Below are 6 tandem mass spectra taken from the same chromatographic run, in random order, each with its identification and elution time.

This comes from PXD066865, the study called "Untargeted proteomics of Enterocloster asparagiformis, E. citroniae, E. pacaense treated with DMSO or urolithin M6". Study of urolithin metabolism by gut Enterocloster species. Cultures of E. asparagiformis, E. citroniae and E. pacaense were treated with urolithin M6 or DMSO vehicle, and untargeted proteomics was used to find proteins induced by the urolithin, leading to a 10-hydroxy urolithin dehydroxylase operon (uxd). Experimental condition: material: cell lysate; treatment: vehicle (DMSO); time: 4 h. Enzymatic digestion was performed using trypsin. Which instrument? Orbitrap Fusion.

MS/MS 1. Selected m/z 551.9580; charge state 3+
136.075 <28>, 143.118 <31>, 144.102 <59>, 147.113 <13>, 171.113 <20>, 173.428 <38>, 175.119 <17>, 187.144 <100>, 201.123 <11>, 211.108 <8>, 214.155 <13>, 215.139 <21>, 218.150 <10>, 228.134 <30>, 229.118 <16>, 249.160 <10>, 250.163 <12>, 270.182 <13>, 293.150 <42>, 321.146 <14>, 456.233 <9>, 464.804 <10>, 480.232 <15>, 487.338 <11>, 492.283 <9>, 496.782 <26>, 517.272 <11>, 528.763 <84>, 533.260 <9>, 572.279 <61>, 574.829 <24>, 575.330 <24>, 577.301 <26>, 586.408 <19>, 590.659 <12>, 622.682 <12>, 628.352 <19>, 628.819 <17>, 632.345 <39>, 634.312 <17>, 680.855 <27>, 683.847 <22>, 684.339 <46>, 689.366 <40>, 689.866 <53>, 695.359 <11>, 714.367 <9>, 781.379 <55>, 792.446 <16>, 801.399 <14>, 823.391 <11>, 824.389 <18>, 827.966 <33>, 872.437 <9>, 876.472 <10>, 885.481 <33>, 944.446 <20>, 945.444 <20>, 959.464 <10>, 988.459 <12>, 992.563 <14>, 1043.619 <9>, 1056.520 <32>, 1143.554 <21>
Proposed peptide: GLVQISPSASHPDFAK
P(correct): 99%
Fragment ions: 143.12 = a2, 147.11 = y1, 171.11 = b2, 201.12 = y2-NH3, 218.15 = y2, 270.18 = b3, 480.23 = y9^2+, 528.76 = y10^2+, 572.28 = y11^2+, 577.30 = y5, 628.82 = y12^2+, 683.85 = y13-H2O^2+, 684.34 = y13-NH3^2+, 714.37 = y6, 801.40 = y7, 872.44 = y8, 959.46 = y9, 1056.52 = y10, 1143.55 = y11
RT (min): 78.5

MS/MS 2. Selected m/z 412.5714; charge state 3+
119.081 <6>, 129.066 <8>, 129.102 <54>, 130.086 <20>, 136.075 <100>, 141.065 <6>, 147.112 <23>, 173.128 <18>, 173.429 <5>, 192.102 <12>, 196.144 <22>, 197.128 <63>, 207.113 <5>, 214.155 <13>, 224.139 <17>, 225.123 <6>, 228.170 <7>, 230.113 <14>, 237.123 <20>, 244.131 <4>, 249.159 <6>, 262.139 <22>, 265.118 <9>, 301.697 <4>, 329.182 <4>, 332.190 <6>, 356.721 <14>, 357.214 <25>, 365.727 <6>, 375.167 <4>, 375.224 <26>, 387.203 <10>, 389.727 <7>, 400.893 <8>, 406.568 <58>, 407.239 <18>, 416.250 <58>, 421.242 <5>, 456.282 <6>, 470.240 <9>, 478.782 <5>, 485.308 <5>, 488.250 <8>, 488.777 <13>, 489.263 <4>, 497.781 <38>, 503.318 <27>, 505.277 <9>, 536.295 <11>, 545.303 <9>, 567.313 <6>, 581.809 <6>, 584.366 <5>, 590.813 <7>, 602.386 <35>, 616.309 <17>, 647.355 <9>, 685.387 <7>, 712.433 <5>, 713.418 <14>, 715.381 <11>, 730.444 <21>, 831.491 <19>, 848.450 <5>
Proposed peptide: QLYTQVKIDK
P(correct): 99%
Fragment ions: 129.10 = y1-H2O, 130.09 = y1-NH3, 136.08 = immonium Y, 147.11 = y1, 214.16 = a2, 224.14 = b2-H2O, 225.12 = b2-NH3, 228.17 = internal-VK, 230.11 = internal-TQ, 237.12 = internal-YT-CO, 244.13 = y2-H2O, 262.14 = y2, 265.12 = internal-YT, 301.70 = y5^2+, 329.18 = internal-TQV, 332.19 = y8^3+, 356.72 = y6-H2O^2+, 357.21 = y3-H2O, 365.73 = y6^2+, 375.22 = y3, 387.20 = b3-H2O, 406.57 = p-H2O^3+, 416.25 = y7^2+, 456.28 = internal-VKID, 478.78 = b8-H2O^2+, 485.31 = y4-H2O, 488.25 = b4-H2O, 488.78 = y8-H2O^2+, 489.26 = y8-NH3^2+, 497.78 = y8^2+, 503.32 = y4, 536.30 = b9-H2O^2+, 545.30 = b9^2+, 602.39 = y5, 616.31 = b5-H2O, 712.43 = y6-H2O, 713.42 = y6-NH3, 715.38 = b6-H2O, 730.44 = y6, 831.49 = y7
RT (min): 58.8

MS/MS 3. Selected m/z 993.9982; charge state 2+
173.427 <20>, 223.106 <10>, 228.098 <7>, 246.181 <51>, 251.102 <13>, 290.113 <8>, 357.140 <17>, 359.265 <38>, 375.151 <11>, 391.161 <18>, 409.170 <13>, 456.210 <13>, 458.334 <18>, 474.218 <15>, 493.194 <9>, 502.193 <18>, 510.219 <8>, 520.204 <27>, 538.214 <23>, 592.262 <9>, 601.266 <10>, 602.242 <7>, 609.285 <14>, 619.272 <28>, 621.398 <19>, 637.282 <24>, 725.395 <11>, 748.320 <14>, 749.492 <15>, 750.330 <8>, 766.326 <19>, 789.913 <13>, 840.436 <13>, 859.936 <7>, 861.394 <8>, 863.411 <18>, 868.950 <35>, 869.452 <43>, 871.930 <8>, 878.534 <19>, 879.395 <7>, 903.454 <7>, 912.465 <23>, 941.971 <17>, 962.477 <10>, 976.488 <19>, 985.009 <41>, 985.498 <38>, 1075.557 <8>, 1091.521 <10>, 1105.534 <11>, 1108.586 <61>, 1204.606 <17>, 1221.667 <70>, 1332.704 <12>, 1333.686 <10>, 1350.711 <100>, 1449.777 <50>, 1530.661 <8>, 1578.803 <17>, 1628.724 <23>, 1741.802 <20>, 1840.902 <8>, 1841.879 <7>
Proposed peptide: YSGTEVELDDEKYVIVK
P(correct): 95%
Runners-up: YSGTEVEIEDDKYVIVK, probability 5%
Fragment ions under the best match: 223.11 = a2, 246.18 = y2, 251.10 = b2, 290.11 = b3-H2O, 359.27 = y3, 375.15 = internal-SGTE, 391.16 = b4-H2O, 409.17 = b4, 458.33 = y4, 510.22 = a5, 520.20 = b5-H2O, 538.21 = b5, 609.29 = a6, 619.27 = b6-H2O, 621.40 = y5, 637.28 = b6, 725.40 = y12^2+, 748.32 = b7-H2O, 749.49 = y6, 766.33 = b7, 789.91 = y13^2+, 840.44 = y14^2+, 859.94 = y15-H2O^2+, 861.39 = b8-H2O, 868.95 = y15^2+, 869.45 = y15^2+ iso1, 878.53 = y7, 879.40 = b8, 903.45 = y16-H2O^2+, 912.47 = y16^2+, 1108.59 = y9, 1221.67 = y10, 1332.70 = y11-H2O, 1333.69 = y11-NH3, 1350.71 = y11, 1449.78 = y12, 1578.80 = y13, 1628.72 = b14, 1741.80 = b15, 1840.90 = b16
RT (min): 92.0

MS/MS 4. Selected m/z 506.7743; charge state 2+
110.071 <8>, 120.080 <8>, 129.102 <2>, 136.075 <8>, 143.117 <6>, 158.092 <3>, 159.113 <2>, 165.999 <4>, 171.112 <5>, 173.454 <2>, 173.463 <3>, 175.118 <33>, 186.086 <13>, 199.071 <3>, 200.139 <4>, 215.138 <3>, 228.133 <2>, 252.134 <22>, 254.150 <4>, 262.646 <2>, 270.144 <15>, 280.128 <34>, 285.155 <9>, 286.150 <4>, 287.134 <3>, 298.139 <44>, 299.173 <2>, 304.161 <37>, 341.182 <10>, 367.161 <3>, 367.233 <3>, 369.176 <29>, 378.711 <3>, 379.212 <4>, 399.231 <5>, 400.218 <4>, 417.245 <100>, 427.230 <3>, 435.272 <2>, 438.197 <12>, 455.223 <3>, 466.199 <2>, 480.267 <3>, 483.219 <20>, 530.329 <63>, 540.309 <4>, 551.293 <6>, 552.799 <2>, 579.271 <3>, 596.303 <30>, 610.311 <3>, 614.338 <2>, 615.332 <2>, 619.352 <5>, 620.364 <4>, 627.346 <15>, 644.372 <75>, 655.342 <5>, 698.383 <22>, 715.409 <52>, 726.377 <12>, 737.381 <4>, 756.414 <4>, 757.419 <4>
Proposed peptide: (pyro)-QSVANILER
P(correct): 99%
Fragment ions: 143.12 = internal-VA-CO, 158.09 = y1-NH3, 171.11 = internal-VA, 175.12 = y1, 186.09 = internal-AN, 199.07 = b2, 200.14 = internal-NI-CO, 228.13 = internal-NI, 270.14 = a3, 280.13 = b3-H2O, 285.16 = internal-VAN, 286.15 = y2-H2O, 287.13 = y2-NH3, 298.14 = b3, 299.17 = internal-ANI, 304.16 = y2, 341.18 = a4, 369.18 = b4, 399.23 = y3-H2O, 400.22 = y3-NH3, 417.25 = y3, 455.22 = a5, 483.22 = b5, 530.33 = y4, 579.27 = b6-NH3, 596.30 = b6, 627.35 = y5-NH3, 644.37 = y5, 698.38 = y6-NH3, 715.41 = y6
RT (min): 108.6

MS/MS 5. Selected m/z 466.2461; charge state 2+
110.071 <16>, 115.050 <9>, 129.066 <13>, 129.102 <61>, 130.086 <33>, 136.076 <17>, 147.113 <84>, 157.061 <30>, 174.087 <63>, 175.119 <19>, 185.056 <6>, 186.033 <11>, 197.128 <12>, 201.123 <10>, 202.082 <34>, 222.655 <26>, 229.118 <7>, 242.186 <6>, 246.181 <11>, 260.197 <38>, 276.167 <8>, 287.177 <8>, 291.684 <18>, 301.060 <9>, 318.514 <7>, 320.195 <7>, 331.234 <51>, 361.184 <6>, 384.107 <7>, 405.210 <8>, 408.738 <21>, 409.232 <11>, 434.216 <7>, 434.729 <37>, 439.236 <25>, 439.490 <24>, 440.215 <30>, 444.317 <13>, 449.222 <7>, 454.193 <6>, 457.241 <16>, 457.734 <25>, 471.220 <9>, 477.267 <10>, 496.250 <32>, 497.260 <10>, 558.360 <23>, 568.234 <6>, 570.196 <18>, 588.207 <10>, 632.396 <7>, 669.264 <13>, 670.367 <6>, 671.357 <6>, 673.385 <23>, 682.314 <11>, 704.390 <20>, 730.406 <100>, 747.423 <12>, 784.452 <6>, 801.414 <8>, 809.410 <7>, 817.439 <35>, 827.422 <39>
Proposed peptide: NSGDNIALK
P(correct): 99%
Fragment ions: 129.10 = y1-H2O, 130.09 = y1-NH3, 147.11 = y1, 174.09 = a2, 185.06 = b2-NH3, 202.08 = b2, 242.19 = y2-H2O, 260.20 = y2, 331.23 = y3, 444.32 = y4, 457.24 = p-H2O^2+, 457.73 = p-NH3^2+, 558.36 = y5, 673.39 = y6, 730.41 = y7, 817.44 = y8
RT (min): 44.7

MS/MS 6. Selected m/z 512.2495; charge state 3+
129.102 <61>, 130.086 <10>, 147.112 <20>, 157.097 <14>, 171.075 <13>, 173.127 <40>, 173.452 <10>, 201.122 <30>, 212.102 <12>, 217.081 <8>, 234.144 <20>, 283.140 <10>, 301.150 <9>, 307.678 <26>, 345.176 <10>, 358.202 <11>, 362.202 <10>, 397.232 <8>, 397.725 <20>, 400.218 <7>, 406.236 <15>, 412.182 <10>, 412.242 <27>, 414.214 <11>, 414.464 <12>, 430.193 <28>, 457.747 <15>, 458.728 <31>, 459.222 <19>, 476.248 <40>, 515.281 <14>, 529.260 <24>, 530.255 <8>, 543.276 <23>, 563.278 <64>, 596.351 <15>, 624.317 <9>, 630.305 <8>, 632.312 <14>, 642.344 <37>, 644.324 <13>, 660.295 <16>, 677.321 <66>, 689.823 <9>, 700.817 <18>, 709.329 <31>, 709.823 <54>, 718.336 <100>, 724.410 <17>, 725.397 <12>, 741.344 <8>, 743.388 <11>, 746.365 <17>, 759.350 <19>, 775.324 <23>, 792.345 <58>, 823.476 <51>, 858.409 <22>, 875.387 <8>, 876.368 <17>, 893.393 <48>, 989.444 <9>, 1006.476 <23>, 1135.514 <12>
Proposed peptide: VGDKEITDNSNQSK
P(correct): 99%
Fragment ions: 129.10 = a2, 130.09 = y1-NH3, 147.11 = y1, 157.10 = b2, 217.08 = internal-TD, 234.14 = y2, 301.15 = internal-GDK, 345.18 = y3-NH3, 362.20 = y3, 400.22 = b4, 430.19 = internal-GDKE, 459.22 = y4-NH3, 476.25 = y4, 529.26 = b5, 563.28 = y5, 632.31 = y11^2+, 642.34 = b6, 660.30 = y6-NH3, 677.32 = y6, 689.82 = y12^2+, 709.33 = y13-H2O^2+, 709.82 = y13-NH3^2+, 718.34 = y13^2+, 743.39 = b7, 775.32 = y7-NH3, 792.35 = y7, 875.39 = y8-H2O, 876.37 = y8-NH3, 893.39 = y8, 989.44 = y9-NH3, 1006.48 = y9, 1135.51 = y10
RT (min): 29.5